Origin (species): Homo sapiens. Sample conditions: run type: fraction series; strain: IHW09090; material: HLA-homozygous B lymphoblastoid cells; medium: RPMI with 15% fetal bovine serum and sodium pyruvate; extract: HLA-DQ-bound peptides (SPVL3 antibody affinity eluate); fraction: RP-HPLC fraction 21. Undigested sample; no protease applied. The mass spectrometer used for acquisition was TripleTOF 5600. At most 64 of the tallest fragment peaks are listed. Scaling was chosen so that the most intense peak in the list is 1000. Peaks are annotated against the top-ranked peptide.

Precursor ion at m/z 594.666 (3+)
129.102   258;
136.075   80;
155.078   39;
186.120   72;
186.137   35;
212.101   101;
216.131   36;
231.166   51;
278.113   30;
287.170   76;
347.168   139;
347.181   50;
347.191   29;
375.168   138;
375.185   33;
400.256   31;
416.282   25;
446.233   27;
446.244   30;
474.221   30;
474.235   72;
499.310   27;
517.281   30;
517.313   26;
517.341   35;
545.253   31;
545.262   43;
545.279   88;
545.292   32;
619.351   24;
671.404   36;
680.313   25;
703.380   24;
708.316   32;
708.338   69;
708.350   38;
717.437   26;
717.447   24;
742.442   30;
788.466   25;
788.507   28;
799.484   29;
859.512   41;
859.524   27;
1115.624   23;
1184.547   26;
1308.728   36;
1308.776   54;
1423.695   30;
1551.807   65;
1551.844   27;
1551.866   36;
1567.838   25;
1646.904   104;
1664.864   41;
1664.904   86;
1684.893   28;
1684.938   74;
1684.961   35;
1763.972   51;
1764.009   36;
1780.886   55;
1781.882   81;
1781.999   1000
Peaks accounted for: y2 231.17 | y4 416.28 | y5 517.34 | y7 717.45 | y9 859.52 | y12^2 619.35 | y13 1308.78 | y17 1684.94 | b3 212.10 | b4 375.17 | b5 474.24 | b6 545.28 | b7 708.34 | b15 1423.70 | b16 1551.81 | b17 1664.90 | b17-H2O 1646.90 | internal-GGY 278.11 | internal-SKA 287.17 | internal-TGKL 400.26 | imm. Y 136.08
Putative IDs:
  PGGYVAYSKAATVTGKLV - 0.99
Calculated monoisotopic mass: 1780.9723 Da; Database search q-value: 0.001; Protein: Transferrin receptor protein 1 (TFRC, P02786); Order taken from the database: S8-K9, T12-V13